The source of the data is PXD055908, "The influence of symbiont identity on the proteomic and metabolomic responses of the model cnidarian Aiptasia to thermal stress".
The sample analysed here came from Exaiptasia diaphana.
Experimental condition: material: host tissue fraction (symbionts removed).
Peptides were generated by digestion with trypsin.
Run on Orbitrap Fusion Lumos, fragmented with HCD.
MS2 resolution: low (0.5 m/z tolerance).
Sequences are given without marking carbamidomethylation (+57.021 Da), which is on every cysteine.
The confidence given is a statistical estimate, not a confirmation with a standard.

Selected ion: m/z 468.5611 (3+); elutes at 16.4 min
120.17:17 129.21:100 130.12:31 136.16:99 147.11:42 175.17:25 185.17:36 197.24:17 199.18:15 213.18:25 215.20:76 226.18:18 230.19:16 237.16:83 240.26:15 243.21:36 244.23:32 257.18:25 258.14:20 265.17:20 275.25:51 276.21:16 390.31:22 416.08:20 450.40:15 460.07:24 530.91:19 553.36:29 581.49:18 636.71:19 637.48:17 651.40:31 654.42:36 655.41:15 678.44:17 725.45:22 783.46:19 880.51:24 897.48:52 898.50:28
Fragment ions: 147.11: y1 | 275.25: y2 | 390.31: y3 | 553.36: y4 | 654.42: y5 | 783.46: y6 | 897.48: y7 | 530.91: y8²⁺ | 581.49: y9²⁺ | 243.21: b2 | 129.21: y1-H2O | 257.18: y2-H2O | 215.20: a2 | 136.16: imm(Y) | 655.41: y5 iso1 | 898.50: y7 iso1
Likeliest peptide: LETYNETYDKK - confident, 99%
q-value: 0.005; Species: Exaiptasia diaphana; Precursor neutral mass: 1402.661 Da; Residues the ladder does not order: L1-E2